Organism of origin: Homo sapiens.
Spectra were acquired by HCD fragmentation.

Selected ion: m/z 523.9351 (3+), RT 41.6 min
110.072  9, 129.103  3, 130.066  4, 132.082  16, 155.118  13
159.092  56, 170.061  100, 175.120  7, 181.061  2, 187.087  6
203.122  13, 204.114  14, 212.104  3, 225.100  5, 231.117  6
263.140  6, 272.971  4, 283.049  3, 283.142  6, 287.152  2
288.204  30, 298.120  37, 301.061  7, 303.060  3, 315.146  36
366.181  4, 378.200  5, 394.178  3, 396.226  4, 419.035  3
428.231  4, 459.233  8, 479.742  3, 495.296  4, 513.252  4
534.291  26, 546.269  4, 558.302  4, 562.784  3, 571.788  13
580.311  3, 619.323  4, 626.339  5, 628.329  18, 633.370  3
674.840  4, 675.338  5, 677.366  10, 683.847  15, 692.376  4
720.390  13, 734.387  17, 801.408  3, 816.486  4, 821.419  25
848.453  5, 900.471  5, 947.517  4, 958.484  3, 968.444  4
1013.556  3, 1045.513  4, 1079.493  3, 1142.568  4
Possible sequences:
1. WQLPSHSGPYELR | high, 99%
Mods: none | Theoretical neutral mass: 1568.7736 Da | Mass error: +6.3 ppm | Measured neutral mass: 1568.783 Da | Order not shown by the fragments: W1-Q2, Y10-E11
Ion assignments: 110.072 [H immonium], 159.092 [W immonium], 175.120 [y(1)], 225.100 [internal SH], 287.152 [a(2)], 288.204 [y(2)], 298.120 [b(2)-17], 315.146 [b(2)], 428.231 [b(3)], 479.742 [y(8)(2+)], 562.784 [y(10)-18(2+)], 571.788 [y(10)(2+)], 580.311 [y(4)], 619.323 [y(11)-18(2+)], 628.329 [y(11)(2+)], 677.366 [y(5)], 683.847 [y(12)-17(2+)], 734.387 [y(6)], 821.419 [y(7)], 958.484 [y(8)], 1045.513 [y(9)], 1142.568 [y(10)]